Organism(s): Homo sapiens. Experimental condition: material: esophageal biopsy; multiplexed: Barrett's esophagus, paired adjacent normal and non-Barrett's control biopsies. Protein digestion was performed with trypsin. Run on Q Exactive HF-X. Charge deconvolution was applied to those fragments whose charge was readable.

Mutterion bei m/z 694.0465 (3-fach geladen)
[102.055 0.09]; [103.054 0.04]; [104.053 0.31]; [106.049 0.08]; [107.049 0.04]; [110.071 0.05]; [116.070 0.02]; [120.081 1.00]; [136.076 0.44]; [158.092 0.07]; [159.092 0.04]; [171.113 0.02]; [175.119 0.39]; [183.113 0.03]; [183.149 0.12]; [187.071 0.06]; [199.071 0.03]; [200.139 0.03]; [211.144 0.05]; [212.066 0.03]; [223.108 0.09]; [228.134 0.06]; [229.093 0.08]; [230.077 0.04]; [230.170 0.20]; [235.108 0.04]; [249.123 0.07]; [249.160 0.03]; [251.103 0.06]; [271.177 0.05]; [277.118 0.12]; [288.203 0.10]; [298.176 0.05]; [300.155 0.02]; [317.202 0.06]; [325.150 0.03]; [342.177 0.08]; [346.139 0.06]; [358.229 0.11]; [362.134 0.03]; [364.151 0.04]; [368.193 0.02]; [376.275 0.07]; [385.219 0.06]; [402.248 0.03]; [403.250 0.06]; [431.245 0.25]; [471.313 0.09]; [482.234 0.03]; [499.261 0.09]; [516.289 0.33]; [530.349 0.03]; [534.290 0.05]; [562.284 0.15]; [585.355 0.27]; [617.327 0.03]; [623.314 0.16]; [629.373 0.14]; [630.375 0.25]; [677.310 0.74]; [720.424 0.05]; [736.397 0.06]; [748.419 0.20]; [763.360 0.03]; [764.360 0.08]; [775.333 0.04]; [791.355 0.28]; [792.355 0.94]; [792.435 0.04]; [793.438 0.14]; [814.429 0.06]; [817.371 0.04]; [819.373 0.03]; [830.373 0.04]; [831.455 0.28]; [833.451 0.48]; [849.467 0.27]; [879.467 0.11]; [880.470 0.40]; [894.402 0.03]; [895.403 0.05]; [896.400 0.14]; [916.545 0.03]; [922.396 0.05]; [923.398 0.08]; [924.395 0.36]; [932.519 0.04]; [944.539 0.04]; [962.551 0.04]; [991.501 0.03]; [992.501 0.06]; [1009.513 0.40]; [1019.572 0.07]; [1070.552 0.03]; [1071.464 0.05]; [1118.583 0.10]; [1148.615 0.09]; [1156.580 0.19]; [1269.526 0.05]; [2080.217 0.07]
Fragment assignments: 120.08 (imm F), 833.45 (y7+), 136.08 (imm Y), 175.12 (y1+), 831.46 (b5-H2O+), 585.36 (b3+), 849.47 (b5+), 748.42 (b4+), 230.17 (tag ion), 623.31 (y5+), 358.23 (b1+), 1118.58 (y10+), 471.31 (b2+), 1148.62 (b8+), 102.06 (imm E), 499.26 (y13+++), 158.09 (y1-NH3+), 1019.57 (b7+), 736.40 (y6+), 720.42 (a4+), 298.18 (internal PIS), 932.52 (y8+), 944.54 (b6-H2O+), 962.55 (b6+), 300.16 (internal IGE)
Match: [TMT6plex]-QLNYTIGEVPISFVDR
Confidence: very high
Alternative assignments: nothing close
PTMs: a TMT 6/10/11-plex tag on the N-terminus; Elemental formula: C92[13C]4H151N22[15N]O28; Explained intensity: 37%; Backbone bonds with an ion: 12 of 15; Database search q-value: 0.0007; Source protein: Dolichol-phosphate mannosyltransferase subunit 1 (DPM1, O60762); Observed mass: 2079.118 Da